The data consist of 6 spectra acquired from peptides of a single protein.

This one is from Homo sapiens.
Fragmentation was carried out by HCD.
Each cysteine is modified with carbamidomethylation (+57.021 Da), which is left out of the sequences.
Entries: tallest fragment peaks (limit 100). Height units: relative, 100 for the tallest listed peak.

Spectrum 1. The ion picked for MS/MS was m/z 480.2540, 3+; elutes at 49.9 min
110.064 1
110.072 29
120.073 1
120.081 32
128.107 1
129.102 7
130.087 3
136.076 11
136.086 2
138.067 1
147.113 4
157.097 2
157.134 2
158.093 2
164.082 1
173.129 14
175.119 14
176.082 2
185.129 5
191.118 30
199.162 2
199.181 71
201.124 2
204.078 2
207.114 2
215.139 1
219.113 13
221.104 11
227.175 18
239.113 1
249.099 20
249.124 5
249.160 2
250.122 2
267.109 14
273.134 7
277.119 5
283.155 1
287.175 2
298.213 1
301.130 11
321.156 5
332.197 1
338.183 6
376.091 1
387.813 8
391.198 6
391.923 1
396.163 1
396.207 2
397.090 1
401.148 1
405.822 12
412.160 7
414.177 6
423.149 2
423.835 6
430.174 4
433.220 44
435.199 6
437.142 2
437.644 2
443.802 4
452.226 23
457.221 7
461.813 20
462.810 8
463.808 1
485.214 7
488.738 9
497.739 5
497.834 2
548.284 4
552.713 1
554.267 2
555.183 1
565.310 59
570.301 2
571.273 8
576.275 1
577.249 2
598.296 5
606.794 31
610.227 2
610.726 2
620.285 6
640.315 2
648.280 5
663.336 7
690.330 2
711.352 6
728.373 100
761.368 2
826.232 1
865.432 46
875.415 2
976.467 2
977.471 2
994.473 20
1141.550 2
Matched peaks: 110.072 -> immonium H; 120.081 -> immonium F; 136.076 -> immonium Y; 157.134 -> int. LA-CO; 158.093 -> y1-NH3; 175.119 -> y1; 185.129 -> int. LA; 191.118 -> int. AF-CO; 199.181 -> a2; 219.113 -> int. AF; 227.175 -> b2; 239.113 -> int. EH-CO; 249.099 -> int. EH-H2O; 249.124 -> int. FE-CO; 267.109 -> int. EH; 273.134 -> int. HY-CO; 277.119 -> int. FE; 283.155 -> y4++; 298.213 -> b3; 301.130 -> int. HY; 321.156 -> y2-NH3; 332.197 -> int. LAF; 338.183 -> y2; 391.198 -> int. YIN; 412.160 -> int. EHY-H2O; 414.177 -> int. FEH; 430.174 -> int. EHY; 433.220 -> y6++; 435.199 -> y3-NH3; 452.226 -> y3; 485.214 -> int. AFEH; 488.738 -> y7-H2O++; 497.739 -> y7++; 548.284 -> y4-NH3; 565.310 -> y4; 571.273 -> y8++; 606.794 -> y9++; 663.336 -> y10++; 711.352 -> y5-NH3; 728.373 -> y5; 865.432 -> y6; 976.467 -> y7-H2O; 977.471 -> y7-H2O iso1; 994.473 -> y7; 1141.550 -> y8
Putative peptide: LLAFEHYINYR, firm

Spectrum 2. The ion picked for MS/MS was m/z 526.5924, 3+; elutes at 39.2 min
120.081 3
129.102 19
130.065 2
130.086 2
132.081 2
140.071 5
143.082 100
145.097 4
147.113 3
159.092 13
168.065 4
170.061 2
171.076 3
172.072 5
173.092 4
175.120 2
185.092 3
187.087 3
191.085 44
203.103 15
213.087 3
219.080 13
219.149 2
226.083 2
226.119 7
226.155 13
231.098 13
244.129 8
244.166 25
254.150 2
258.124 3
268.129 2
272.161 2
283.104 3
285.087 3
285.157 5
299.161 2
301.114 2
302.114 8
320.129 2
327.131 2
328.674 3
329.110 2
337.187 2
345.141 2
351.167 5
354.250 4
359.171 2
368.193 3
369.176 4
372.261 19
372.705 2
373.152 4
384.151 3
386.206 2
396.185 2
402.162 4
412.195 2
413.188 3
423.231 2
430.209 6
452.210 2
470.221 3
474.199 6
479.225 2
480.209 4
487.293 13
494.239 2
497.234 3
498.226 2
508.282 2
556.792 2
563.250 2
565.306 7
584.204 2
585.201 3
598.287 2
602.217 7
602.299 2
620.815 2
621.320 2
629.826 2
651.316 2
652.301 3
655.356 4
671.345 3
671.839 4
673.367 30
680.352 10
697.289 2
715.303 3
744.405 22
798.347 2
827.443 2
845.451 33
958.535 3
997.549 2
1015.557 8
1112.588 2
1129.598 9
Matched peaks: 129.102 -> y1-H2O; 130.086 -> y1-NH3; 145.097 -> int. TA-CO; 147.113 -> y1; 159.092 -> immonium W; 172.072 -> int. NG; 173.092 -> int. TA; 191.085 -> a2; 203.103 -> int. TE-CO; 213.087 -> int. TE-H2O; 219.080 -> b2; 226.155 -> y2-H2O; 231.098 -> int. TE; 244.129 -> int. DK; 244.166 -> y2; 254.150 -> int. GLT-H2O; 258.124 -> int. AW; 272.161 -> int. GLT; 283.104 -> int. ENG-H2O; 285.157 -> int. NGL; 301.114 -> int. ENG; 302.114 -> b3-H2O; 320.129 -> b3; 327.131 -> int. TEN-H2O; 328.674 -> y5-NH3++; 337.187 -> y5++; 345.141 -> int. TEN; 354.250 -> y3-H2O; 359.171 -> int. TAW; 372.261 -> y3; 372.705 -> y6++; 373.152 -> int. AWD; 386.206 -> int. NGLT; 402.162 -> int. TENG; 423.231 -> y7++; 430.209 -> int. WDK; 474.199 -> int. TAWD; 487.293 -> y4; 508.282 -> y9++; 556.792 -> y10-NH3++; 565.306 -> y10++; 620.815 -> y11-H2O++; 621.320 -> y11-H2O++ iso1; 629.826 -> y11++; 655.356 -> y5-H2O; 671.345 -> y12-H2O++; 671.839 -> y12-NH3++; 673.367 -> y5; 680.352 -> y12++; 715.303 -> b7-H2O; 744.405 -> y6; 827.443 -> y7-H2O; 845.451 -> y7; 958.535 -> y8; 997.549 -> y9-H2O; 1015.557 -> y9; 1129.598 -> y10
Putative peptide: SMTENGLTAWDKPK, firm

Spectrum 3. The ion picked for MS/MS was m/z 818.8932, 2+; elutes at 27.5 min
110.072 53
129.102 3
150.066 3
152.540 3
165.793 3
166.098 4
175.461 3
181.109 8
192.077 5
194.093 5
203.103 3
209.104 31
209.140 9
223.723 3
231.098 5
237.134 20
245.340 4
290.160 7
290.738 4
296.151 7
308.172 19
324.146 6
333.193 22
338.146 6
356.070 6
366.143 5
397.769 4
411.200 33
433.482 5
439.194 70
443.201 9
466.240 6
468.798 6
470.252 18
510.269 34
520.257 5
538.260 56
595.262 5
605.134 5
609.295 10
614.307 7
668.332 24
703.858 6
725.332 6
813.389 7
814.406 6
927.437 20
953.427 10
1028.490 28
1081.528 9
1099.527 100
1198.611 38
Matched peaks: 110.072 -> immonium H; 129.102 -> y1-H2O; 181.109 -> int. AH-CO; 203.103 -> a2; 209.104 -> int. AH; 209.140 -> int. HV-CO; 231.098 -> b2; 237.134 -> int. HV; 296.151 -> int. HW-CO; 308.172 -> int. AHV; 324.146 -> int. HW; 333.193 -> y2; 338.146 -> int. EAH; 411.200 -> a4; 439.194 -> b4; 470.252 -> y3; 510.269 -> a5; 520.257 -> b5-H2O; 538.260 -> b5; 609.295 -> b6; 614.307 -> y5; 668.332 -> y12++; 703.858 -> y13++; 725.332 -> y6-NH3; 813.389 -> y7; 927.437 -> y8; 1028.490 -> y9; 1081.528 -> y10-H2O; 1099.527 -> y10; 1198.611 -> y11
Putative peptide: TEAHVATNAQGSHWK, firm

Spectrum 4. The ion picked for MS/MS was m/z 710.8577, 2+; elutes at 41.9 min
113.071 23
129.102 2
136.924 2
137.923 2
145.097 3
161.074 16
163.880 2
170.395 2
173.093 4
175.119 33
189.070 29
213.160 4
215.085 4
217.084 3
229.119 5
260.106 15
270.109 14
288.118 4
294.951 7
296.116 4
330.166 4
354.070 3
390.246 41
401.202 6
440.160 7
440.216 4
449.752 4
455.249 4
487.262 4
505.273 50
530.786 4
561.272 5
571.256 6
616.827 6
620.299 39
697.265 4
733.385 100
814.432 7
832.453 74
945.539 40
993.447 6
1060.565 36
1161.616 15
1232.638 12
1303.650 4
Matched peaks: 145.097 -> int. AT-CO; 161.074 -> a2; 173.093 -> int. AT; 175.119 -> y1; 189.070 -> b2; 213.160 -> int. LV; 217.084 -> int. TD; 229.119 -> int. DL; 260.106 -> b3; 270.109 -> int. ATD-H2O; 288.118 -> int. ATD; 330.166 -> int. TDL; 390.246 -> y3; 401.202 -> int. ATDL; 487.262 -> y4-H2O; 505.273 -> y4; 530.786 -> y9++; 571.256 -> b6-H2O; 616.827 -> y11++; 620.299 -> y5; 733.385 -> y6; 832.453 -> y7; 945.539 -> y8; 1060.565 -> y9; 1161.616 -> y10; 1232.638 -> y11
Putative peptide: GMATDLVLDDSKR, firm

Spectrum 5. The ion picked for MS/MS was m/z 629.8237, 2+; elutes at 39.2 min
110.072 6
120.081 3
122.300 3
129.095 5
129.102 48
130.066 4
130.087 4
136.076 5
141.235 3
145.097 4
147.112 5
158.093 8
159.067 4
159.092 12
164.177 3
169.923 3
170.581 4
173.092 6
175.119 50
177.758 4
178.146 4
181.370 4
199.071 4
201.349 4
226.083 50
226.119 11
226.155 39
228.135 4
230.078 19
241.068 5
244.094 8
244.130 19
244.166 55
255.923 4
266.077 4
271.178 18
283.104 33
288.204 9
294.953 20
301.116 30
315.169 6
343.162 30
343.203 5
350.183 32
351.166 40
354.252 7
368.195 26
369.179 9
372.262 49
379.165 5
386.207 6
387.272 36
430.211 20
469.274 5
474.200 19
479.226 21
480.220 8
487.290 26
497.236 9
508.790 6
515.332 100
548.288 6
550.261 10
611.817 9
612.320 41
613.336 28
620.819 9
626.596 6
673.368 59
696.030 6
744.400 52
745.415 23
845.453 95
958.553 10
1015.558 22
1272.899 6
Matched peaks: 129.102 -> y1-H2O; 130.087 -> y1-NH3; 147.112 -> y1; 159.092 -> immonium W; 226.083 -> b2-H2O; 226.155 -> y2-H2O; 244.094 -> b2; 244.166 -> y2; 283.104 -> b3-H2O; 301.116 -> b3; 354.252 -> y3-H2O; 372.262 -> y3; 386.207 -> int. NGLT; 430.211 -> int. WDK; 469.274 -> y4-H2O; 474.200 -> int. TAWD; 487.290 -> y4; 497.236 -> b5-H2O; 620.819 -> precursor-H2O++; 673.368 -> y5; 744.400 -> y6; 845.453 -> y7; 958.553 -> y8; 1015.558 -> y9
Putative peptide: ENGLTAWDKPK, firm

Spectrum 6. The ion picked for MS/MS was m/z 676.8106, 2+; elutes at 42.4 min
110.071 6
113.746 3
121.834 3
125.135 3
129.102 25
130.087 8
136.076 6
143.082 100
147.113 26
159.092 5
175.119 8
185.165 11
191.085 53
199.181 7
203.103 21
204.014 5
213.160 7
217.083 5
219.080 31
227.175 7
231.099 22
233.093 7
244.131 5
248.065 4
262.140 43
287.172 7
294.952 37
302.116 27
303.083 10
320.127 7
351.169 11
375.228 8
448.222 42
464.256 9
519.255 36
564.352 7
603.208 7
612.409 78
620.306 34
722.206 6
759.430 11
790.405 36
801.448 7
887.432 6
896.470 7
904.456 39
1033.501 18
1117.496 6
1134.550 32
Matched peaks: 129.102 -> y1-H2O; 130.087 -> y1-NH3; 147.113 -> y1; 159.092 -> immonium W; 191.085 -> a2; 203.103 -> int. TE-CO; 219.080 -> b2; 231.099 -> int. TE; 244.131 -> y2-H2O; 262.140 -> y2; 302.116 -> b3-H2O; 320.127 -> b3; 448.222 -> y3; 519.255 -> y4; 603.208 -> b6-NH3; 620.306 -> y5; 790.405 -> y7; 887.432 -> y8-NH3; 904.456 -> y8; 1033.501 -> y9; 1117.496 -> y10-NH3; 1134.550 -> y10
Putative peptide: SMTENGLTAWDK, firm

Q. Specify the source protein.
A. Thyroid hormone receptor beta (THRB, P10828).

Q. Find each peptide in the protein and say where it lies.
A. SMTENGLTAWDK (5-16), SMTENGLTAWDKPK (5-18), ENGLTAWDKPK (8-18), GMATDLVLDDSKR (173-185), TEAHVATNAQGSHWK (226-240), LLAFEHYINYR (400-410).

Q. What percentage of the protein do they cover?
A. Coverage by residue: 53 of 461 (11%).